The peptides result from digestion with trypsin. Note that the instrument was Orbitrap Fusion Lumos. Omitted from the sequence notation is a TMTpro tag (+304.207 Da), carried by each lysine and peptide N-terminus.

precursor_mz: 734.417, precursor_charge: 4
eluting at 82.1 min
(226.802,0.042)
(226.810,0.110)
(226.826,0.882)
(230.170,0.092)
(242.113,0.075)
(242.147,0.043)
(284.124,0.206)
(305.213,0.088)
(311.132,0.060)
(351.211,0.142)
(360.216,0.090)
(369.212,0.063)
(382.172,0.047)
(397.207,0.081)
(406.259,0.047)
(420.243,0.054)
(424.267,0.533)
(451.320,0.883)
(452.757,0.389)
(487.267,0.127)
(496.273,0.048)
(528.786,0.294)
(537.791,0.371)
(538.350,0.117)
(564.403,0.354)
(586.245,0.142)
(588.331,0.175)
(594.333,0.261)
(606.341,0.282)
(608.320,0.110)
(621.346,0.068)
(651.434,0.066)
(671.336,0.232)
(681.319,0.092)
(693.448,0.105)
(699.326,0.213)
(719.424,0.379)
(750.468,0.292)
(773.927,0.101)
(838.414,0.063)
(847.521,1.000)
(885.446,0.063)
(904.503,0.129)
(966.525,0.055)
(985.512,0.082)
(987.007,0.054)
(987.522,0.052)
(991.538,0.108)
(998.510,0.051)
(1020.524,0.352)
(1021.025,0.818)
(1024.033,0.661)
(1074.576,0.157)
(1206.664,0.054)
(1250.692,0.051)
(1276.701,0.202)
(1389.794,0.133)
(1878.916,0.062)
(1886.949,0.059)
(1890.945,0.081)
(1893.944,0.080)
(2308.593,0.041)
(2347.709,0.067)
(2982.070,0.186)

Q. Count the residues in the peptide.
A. It has 24 residues.

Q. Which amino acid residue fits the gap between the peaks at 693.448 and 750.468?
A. gap=57.020; residue=glycine (G); residue mass=57.021

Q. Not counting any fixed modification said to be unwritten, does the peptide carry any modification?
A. Modifications to report: none.

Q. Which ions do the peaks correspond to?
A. 451.320 [y(1) +K], 564.403 [y(2) +I], 693.448 [y(3) +E], 750.468 [y(4) +G], 847.521 [y(5) +P], 424.267 [y(5) 2+], 420.243 [b(1) +D], 606.341 [b(3) +VS], 719.424 [b(4) +L], 904.503 [b(6) +QG], 991.538 [b(7) +S], 1276.701 [b(10) +TLA], 1389.794 [b(11) +L], 588.331 [b(3)-H2O], 1074.576 [b(8)-H2O], 242.113 [int. PGS], 284.124 [int. PGE], 397.207 [int. EGLP], 305.213 [cleaved tag]

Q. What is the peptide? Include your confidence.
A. DVSLQGSTLALPGSSAEGLPGEIK, good

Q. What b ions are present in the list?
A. b1, b3, b4, b6, b7, b10 and b11.

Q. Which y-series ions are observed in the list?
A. y1, y2, y3, y4 and y5.

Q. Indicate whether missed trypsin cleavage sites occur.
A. Zero missed sites.

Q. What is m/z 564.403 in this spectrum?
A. The signal at m/z 564.403 corresponds to y(2), namely the last 2 residues (IK), charge 1+.